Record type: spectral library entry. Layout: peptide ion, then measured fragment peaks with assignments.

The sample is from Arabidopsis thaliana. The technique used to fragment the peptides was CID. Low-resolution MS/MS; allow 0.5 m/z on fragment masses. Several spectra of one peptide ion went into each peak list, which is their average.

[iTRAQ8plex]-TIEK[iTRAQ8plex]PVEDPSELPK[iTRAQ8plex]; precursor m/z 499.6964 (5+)
    274.6 76
    275.3 17
    325.0 6
    331.2 7
    338.2 4
    354.8 10
    355.5 8
    359.0 4
    361.0 32
    364.1 6
    388.4 8
    393.4 7
    426.6 14
    434.4 13 "y1-NH3+"
    441.3 5
    450.4 6
    451.3 15 "y1+"
    454.8 4
    459.8 5
    462.1 7
    465.3 5
    466.5 20
    472.5 21
    478.8 5
    483.2 26
    484.1 4
    487.8 52 "y6++"
    488.9 13
    490.1 11
    491.1 8
    492.6 5
    519.2 5 "b2+"
    524.3 6
    541.0 100 "b4++"
    548.3 56 "y2+"
    549.5 13
    562.6 5
    565.5 9
    584.7 6
    606.3 35
    610.1 9 "y8++"
    611.6 23
    612.3 37
    616.7 5
    639.1 21 "b6++"
    640.1 8
    643.7 5
    644.3 10
    648.5 6 "b3+"
    649.9 29
    650.6 13
    659.6 7
    665.5 6
    698.8 12
    699.6 9
    703.7 8
    708.1 63 "y10++"
    709.1 11
    754.5 5
    761.1 13 "b8++"
    771.4 4
    867.5 8
    917.8 35 "b11++"
    918.6 6
Estimated probability: 0.99